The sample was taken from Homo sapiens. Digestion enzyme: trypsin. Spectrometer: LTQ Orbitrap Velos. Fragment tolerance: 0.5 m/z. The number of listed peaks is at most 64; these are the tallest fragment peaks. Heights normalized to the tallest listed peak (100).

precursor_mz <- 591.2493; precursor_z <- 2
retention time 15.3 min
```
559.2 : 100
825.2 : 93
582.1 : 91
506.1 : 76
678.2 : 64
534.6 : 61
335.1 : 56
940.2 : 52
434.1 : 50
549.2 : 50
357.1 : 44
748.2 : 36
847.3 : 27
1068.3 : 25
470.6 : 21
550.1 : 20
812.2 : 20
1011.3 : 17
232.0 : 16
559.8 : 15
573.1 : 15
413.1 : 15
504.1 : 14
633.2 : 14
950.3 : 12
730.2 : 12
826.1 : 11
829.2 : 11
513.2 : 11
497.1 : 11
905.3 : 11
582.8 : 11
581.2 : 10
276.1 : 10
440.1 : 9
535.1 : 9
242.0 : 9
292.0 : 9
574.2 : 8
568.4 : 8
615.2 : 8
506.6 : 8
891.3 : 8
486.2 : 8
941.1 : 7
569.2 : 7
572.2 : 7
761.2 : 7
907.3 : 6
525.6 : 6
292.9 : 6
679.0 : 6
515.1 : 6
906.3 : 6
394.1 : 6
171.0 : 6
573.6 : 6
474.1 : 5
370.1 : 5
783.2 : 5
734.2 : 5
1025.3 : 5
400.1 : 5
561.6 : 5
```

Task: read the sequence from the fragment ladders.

The precursor appears at m/z 591.2493 with charge 2+; its neutral mass is 1180.484 Da.

The y ions, taken from the C-terminus, build up from water plus a proton (19.018):
y2 232.0: +213.0 = a gap that may be G + R, or N + V (this step gives no order)
y3 335.1: +103.1 = C
y4 434.1: +99.0 = V
y5 549.2: +115.1 = D
y6 678.2: +129.0 = E
y7 825.2: +147.0 = possibly F, or M(+15.99)
y8 940.2: +115.0 = D
y9 1011.3: +71.1 = A
y10 1068.3: +57.0 = G
Difference between MH+ and the last y ion: 113.2 = L/I

Reading from the N-terminal end, the b series starts at a proton (1.007):
b2 171.0: +170.0 = a gap that may be A + V, or G + L/I (this step gives no order)
b3 242.0: +71.0 = A
b4 357.1: +115.1 = D
b5 504.1: +147.0 = possibly F, or M(+15.99)
b6 633.2: +129.1 = E
b7 748.2: +115.0 = D
b8 847.3: +99.1 = V
b9 950.3: +103.0 = C
Delta mass, final b ion to full peptide (MH+ minus water): 213.2 = a gap that may be G + R, or N + V (this step gives no order)

What the steps support is LGAD[gap 147.0]EDVC[gap 213.0]; they leave the rest open. L stands for leucine or isoleucine, which have the same mass.

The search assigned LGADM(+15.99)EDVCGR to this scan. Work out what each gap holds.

147.0 Da is M(+15.99), whose residues add up to 147.035.
213.0 Da is GR, whose residues add up to 213.123.
Peptide mass: 1180.485 Da (calculated).

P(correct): 99%
Peak assignments:
y2 232.0
y3 335.1
y4 434.1
y5 549.2
y6 678.2
y7 825.2
y7++ 413.1
y8 940.2
y8++ 470.6
y9 1011.3
y9++ 506.1
y10 1068.3
y10++ 534.6
b2 171.0
b3 242.0
b4 357.1
b5 504.1
b6 633.2
b7 748.2
b8 847.3
b9 950.3
y9-H2O++ 497.1
y10-H2O++ 525.6
b5-H2O 486.2
b6-H2O 615.2
b7-H2O 730.2
b8-H2O 829.2
prec-H2O++ 582.1
y5 isotope 550.1
y6 isotope 679.0
y7 isotope 826.1
y8 isotope 941.1